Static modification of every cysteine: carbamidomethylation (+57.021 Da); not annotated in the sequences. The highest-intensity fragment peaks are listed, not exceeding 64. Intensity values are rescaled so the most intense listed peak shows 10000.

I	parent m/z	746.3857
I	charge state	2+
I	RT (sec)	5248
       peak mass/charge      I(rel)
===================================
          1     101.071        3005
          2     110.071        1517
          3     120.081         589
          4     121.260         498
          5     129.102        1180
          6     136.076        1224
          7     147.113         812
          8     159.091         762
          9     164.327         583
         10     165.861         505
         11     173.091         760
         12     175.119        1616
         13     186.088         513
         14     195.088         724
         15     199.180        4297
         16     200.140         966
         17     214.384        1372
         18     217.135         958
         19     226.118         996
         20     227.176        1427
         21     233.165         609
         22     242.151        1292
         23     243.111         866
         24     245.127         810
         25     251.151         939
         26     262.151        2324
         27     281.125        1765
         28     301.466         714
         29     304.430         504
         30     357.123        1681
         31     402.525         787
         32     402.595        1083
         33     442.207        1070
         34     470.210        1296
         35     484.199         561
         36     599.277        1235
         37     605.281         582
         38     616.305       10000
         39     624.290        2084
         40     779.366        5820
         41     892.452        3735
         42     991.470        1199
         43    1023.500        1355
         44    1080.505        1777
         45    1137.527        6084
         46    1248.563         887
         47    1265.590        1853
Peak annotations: y1 at 175.119, y2 at 262.151, y5 at 616.305, y6 at 779.366, y7 at 892.452, y8 at 1023.500, y9 at 1080.505, y10 at 1137.527, y11 at 1265.590, b2 at 227.176, y2-NH3 at 245.127, y5-NH3 at 599.277, y11-NH3 at 1248.563, y11-H2O 2+ at 624.290, a2 at 199.180, int. QG at 186.088, int. PQ at 226.118, int. LQ at 242.151, immonium Q at 101.071, immonium Y at 136.076
Potential peptides: {"LLQGGMLYPQESR": "99%"}
Modifications: none
Monoisotopic mass: 1490.7551 Da
Neutral mass: 1490.757 Da
Peptide ends: one end was not made by the enzyme
Residues whose order the peaks leave open: P9-E11

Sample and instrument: The specimen is from Sus scrofa domesticus. Proteins were proteolysed with trypsin. The mass spectrometer used was Q Exactive HF, with HCD as the fragmentation method.